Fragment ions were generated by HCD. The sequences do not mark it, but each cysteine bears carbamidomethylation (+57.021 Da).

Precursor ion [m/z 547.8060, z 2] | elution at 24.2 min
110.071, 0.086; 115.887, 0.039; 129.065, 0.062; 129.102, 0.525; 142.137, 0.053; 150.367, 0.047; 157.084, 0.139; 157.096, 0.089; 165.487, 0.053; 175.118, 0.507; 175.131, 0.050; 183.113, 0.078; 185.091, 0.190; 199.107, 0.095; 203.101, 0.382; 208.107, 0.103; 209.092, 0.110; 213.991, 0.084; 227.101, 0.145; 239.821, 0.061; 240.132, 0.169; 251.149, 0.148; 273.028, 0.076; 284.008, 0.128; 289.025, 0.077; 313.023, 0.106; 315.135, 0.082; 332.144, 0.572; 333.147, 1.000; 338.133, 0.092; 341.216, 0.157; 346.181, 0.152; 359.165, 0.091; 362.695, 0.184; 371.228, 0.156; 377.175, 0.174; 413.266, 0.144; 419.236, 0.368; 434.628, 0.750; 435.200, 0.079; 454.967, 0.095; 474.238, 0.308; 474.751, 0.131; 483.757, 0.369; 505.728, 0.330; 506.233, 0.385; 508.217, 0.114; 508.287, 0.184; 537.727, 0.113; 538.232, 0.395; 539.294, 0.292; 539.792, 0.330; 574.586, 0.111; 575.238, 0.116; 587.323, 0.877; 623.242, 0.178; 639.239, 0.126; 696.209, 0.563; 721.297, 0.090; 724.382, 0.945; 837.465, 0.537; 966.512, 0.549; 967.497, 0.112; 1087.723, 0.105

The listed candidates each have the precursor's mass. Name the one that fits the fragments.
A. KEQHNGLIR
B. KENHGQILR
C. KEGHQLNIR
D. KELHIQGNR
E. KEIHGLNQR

D, sequence KELHIQGNR. The matched b and y ions number 5 for A, 5 for B, 5 for C, 12 for D and 10 for E.

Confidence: 0.99
Peak assignments:
- immonium H, 110.07
- y1, 175.12
- b2-H2O, 240.13
- y3, 346.18
- y6(2+), 362.70
- b3, 371.23
- y7(2+), 419.24
- y4, 474.24
- y8-H2O(2+), 474.75
- y8(2+), 483.76
- b4, 508.29
- parent-NH3(2+), 539.29
- parent-NH3(2+)+i, 539.79
- y5, 587.32
- y6, 724.38
- y7, 837.47
- y8, 966.51